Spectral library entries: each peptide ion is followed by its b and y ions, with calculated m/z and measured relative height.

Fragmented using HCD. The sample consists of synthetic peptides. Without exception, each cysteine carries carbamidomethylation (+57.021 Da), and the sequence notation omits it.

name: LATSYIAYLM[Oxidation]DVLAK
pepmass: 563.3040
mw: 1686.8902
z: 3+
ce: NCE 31
Mz: [147.113, 185.128, 218.150, 331.234, 346.686, 403.228, 430.302, 484.760, 536.271, 545.329, 658.352, 692.365, 720.393, 805.449, 968.512, 1039.549, 1152.633]
i: [0.20, 0.04, 0.21, 0.22, 0.05, 0.30, 0.15, 0.15, 0.05, 0.43, 0.03, 1.00, 0.02, 0.59, 0.25, 0.12, 0.02]
label: ["y_1+", "b_2+", "y_2+", "y_3+", "y_6++", "y_7++", "y_4+", "y_8++", "b_5+", "y_5+", "y_11++", "y_6+", "b_7+", "y_7+", "y_8+", "y_9+", "y_10+"]

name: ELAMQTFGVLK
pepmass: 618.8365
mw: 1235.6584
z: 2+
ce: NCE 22
Mz: [147.113, 243.134, 260.197, 314.171, 359.265, 396.734, 416.287, 445.212, 462.255, 497.773, 554.315, 563.355, 573.270, 664.403, 674.318, 792.461, 821.386, 878.408, 923.502, 977.476, 994.539, 1090.560, 1107.623]
i: [0.21, 0.55, 0.40, 0.40, 0.06, 0.11, 0.26, 0.09, 0.40, 0.29, 0.08, 0.30, 0.06, 0.88, 0.03, 1.00, 0.01, 0.01, 0.55, 0.06, 0.88, 0.02, 0.01]
label: ["y_1+", "b_2+", "y_2+", "b_3+", "y_3+", "y_7++", "y_4+", "b_4+", "y_8++", "y_9++", "y_10++", "y_5+", "b_5+", "y_6+", "b_6+", "y_7+", "b_7+", "b_8+", "y_8+", "b_9+", "y_9+", "b_10+", "y_10+"]

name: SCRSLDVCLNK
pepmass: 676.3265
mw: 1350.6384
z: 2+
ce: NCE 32
Mz: [147.113, 248.070, 261.156, 360.161, 374.240, 404.171, 409.695, 489.710, 491.203, 534.270, 546.252, 552.795, 603.274, 604.287, 632.810, 633.339, 719.314, 748.366, 818.383, 861.450, 948.482, 978.413, 1091.497, 1104.583, 1205.540]
i: [0.23, 0.05, 0.47, 0.06, 0.14, 0.07, 0.08, 0.13, 0.03, 0.17, 0.02, 0.01, 0.02, 0.08, 0.02, 0.26, 1.00, 0.05, 0.57, 0.03, 0.07, 0.64, 0.47, 0.02, 0.36]
label: ["y_1+", "b_2+", "y_2+", "b_6++", "y_3+", "b_3+", "b_7++", "b_8++", "b_4+", "y_4+", "b_9++", "y_9++", "b_10++", "b_5+", "y_10++", "y_5+", "b_6+", "y_6+", "b_7+", "y_7+", "y_8+", "b_8+", "b_9+", "y_9+", "b_10+"]

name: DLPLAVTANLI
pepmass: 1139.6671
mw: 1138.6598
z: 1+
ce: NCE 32
Mz: [132.102, 229.118, 245.186, 326.171, 359.229, 439.255, 510.292, 531.314, 609.361, 630.382, 710.408, 781.445, 895.488, 911.556, 1008.572]
i: [0.01, 0.08, 0.02, 0.35, 0.02, 0.36, 1.00, 0.02, 0.33, 0.01, 0.15, 0.11, 0.09, 0.03, 0.14]
label: ["y_1+", "b_2+", "y_2+", "b_3+", "y_3+", "b_4+", "b_5+", "y_5+", "b_6+", "y_6+", "b_7+", "b_8+", "b_9+", "y_9+", "b_10+"]

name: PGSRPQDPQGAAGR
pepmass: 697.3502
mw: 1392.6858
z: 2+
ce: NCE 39
Mz: [155.081, 175.119, 232.140, 242.114, 303.178, 369.680, 374.215, 398.215, 431.236, 482.236, 498.746, 510.746, 546.265, 623.326, 656.347, 738.353, 771.374, 899.433, 963.464, 996.486, 1020.486]
i: [0.09, 0.15, 0.02, 0.04, 0.03, 0.03, 0.02, 0.15, 0.04, 0.03, 0.02, 0.04, 0.02, 0.02, 1.00, 0.58, 0.03, 0.02, 0.01, 0.12, 0.02]
label: ["b_2+", "y_1+", "y_2+", "b_3+", "y_3+", "b_7++", "y_4+", "b_4+", "y_5+", "b_9++", "y_10++", "b_10++", "b_11++", "b_6+", "y_7+", "b_7+", "y_8+", "y_9+", "b_9+", "y_10+", "b_10+"]

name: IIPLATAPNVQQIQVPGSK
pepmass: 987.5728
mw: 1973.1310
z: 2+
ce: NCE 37
Mz: [147.113, 227.175, 234.145, 291.166, 324.228, 388.219, 487.287, 508.349, 599.333, 609.397, 615.346, 647.859, 683.378, 728.430, 856.489, 874.489, 984.547, 1083.616, 1294.711, 1365.749, 1466.796, 1537.833]
i: [0.03, 0.08, 0.09, 0.11, 0.05, 1.00, 0.10, 0.01, 0.01, 0.01, 0.06, 0.01, 0.01, 0.05, 0.03, 0.01, 0.02, 0.01, 0.09, 0.01, 0.01, 0.01]
label: ["y_1+", "b_2+", "y_2+", "y_3+", "b_3+", "y_4+", "y_5+", "b_5+", "y_11++", "b_6+", "y_6+", "y_12++", "y_13++", "y_7+", "y_8+", "y_17++", "y_9+", "y_10+", "y_12+", "y_13+", "y_14+", "y_15+"]

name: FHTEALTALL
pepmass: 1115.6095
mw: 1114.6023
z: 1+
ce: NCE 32
Mz: [285.135, 386.182, 515.225, 586.262, 699.346, 800.394, 871.431, 984.515]
i: [1.00, 0.41, 0.34, 0.90, 0.62, 0.32, 0.60, 0.37]
label: ["b_2+", "b_3+", "b_4+", "b_5+", "b_6+", "b_7+", "b_8+", "b_9+"]

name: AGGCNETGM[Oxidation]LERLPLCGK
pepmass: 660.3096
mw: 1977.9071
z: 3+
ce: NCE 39
Mz: [129.066, 147.113, 186.087, 204.134, 346.118, 364.165, 422.247, 477.249, 486.768, 543.310, 574.302, 616.828, 645.339, 687.386, 695.863, 760.384, 817.405, 843.487, 972.530, 1085.614, 1289.670]
i: [0.41, 0.47, 0.16, 0.71, 0.08, 1.00, 0.05, 0.11, 0.07, 0.14, 0.64, 0.05, 0.26, 0.15, 0.20, 0.09, 0.15, 0.16, 0.19, 0.21, 0.05]
label: ["b_2+", "y_1+", "b_3+", "y_2+", "b_4+", "y_3+", "y_7++", "y_4+", "y_8++", "y_9++", "y_5+", "y_10++", "y_11++", "y_6+", "y_12++", "y_13++", "y_14++", "y_7+", "y_8+", "y_9+", "y_11+"]

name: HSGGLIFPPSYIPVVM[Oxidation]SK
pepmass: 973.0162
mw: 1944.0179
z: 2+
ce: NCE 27
Mz: [147.113, 225.098, 234.145, 282.120, 339.141, 381.180, 452.225, 480.249, 565.309, 617.331, 676.370, 683.861, 712.378, 733.396, 789.454, 809.430, 993.515, 1136.602, 1156.579, 1233.655, 1269.663, 1380.723, 1465.784, 1493.807, 1564.852, 1663.913, 1720.934, 1807.966]
i: [0.02, 0.18, 0.05, 0.03, 0.03, 0.12, 0.21, 0.09, 0.42, 0.04, 0.37, 0.02, 0.86, 0.03, 0.04, 0.04, 0.03, 0.11, 0.09, 1.00, 0.36, 0.34, 0.06, 0.10, 0.07, 0.02, 0.05, 0.02]
label: ["y_1+", "b_2+", "y_2+", "b_3+", "b_4+", "y_3+", "b_5+", "y_4+", "b_6+", "y_11++", "y_6+", "b_13++", "b_7+", "b_14++", "y_7+", "b_8+", "b_10+", "y_10+", "b_11+", "y_11+", "b_12+", "y_12+", "b_14+", "y_13+", "b_15+", "y_15+", "y_16+", "y_17+"]

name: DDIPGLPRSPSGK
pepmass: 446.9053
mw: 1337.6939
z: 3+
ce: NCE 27
Mz: [147.113, 204.134, 231.061, 291.166, 344.145, 364.706, 388.219, 421.248, 449.759, 475.251, 476.248, 498.285, 554.827, 612.341, 631.352, 728.405, 841.489, 898.510, 995.563]
i: [0.02, 0.01, 0.08, 0.01, 0.01, 0.03, 0.01, 0.02, 0.05, 0.01, 0.01, 1.00, 0.06, 0.01, 0.01, 0.13, 0.01, 0.04, 0.01]
label: ["y_1+", "y_2+", "b_2+", "y_3+", "b_3+", "y_7++", "y_4+", "y_8++", "y_9++", "y_5+", "b_9++", "y_10++", "y_11++", "y_12++", "y_6+", "y_7+", "y_8+", "y_9+", "y_10+"]